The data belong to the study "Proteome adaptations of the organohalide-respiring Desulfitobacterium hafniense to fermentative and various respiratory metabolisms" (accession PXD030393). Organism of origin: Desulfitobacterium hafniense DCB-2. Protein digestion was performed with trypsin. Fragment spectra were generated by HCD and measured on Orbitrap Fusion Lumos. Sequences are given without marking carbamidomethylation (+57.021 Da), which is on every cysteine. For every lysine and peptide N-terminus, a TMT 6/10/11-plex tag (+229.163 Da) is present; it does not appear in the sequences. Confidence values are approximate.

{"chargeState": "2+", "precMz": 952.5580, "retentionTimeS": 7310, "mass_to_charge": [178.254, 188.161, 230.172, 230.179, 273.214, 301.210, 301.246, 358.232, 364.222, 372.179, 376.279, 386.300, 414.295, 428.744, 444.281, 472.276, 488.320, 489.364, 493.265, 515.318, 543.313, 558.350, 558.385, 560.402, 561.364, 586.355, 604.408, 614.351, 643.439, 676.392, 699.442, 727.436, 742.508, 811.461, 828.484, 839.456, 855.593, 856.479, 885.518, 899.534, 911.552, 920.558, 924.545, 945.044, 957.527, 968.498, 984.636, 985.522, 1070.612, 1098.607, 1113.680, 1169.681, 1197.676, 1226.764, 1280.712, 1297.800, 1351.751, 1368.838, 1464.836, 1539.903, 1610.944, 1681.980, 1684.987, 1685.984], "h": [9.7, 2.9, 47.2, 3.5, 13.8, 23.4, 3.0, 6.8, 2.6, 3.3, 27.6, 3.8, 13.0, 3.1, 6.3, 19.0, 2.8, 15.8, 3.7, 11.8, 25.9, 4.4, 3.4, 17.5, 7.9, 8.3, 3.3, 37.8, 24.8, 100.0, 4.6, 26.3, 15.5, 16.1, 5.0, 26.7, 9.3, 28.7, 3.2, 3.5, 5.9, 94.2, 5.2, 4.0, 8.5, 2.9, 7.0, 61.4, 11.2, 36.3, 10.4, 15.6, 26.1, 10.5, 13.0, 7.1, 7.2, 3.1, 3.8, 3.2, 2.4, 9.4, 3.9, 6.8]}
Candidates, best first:
- AGNAALEEIVM[+15.9949]ALK, 99%
Mods: oxidation on M11; Molecular formula: C78[13C]8H148N18[15N]2O25S; Calculated monoisotopic mass: 1903.0854 Da; Error: +8.4 ppm; Bonds covered: 13 of 13; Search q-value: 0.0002; From protein: Homocitrate synthase (Dhaf_1522, B8FP49); Protein positions: 229-242; Precursor neutral mass: 1903.101 Da
Labelled peaks: {"230.172": "intact tag", "273.214": "a1", "301.210": "b1", "358.232": "b2", "372.179": "internal-LEE", "376.279": "y1", "444.281": "a3", "472.276": "b3", "489.364": "y2", "515.318": "a4", "543.313": "b4", "560.402": "y3", "586.355": "a5", "614.351": "b5", "643.439": "y4-CH4SO", "699.442": "a6", "727.436": "b6", "742.508": "y5-CH4SO", "828.484": "a7", "839.456": "b7-NH3", "855.593": "y6-CH4SO", "856.479": "b7", "920.558": "p-CH4SO²⁺", "957.527": "a8", "968.498": "b8-NH3", "984.636": "y7-CH4SO", "985.522": "b8", "1070.612": "a9", "1098.607": "b9", "1113.680": "y8-CH4SO", "1169.681": "a10", "1197.676": "b10", "1226.764": "y9-CH4SO", "1280.712": "b11-CH4SO", "1297.800": "y10-CH4SO", "1351.751": "b12-CH4SO", "1368.838": "y11-CH4SO", "1464.836": "b13-CH4SO", "1539.903": "y13-CH4SO"}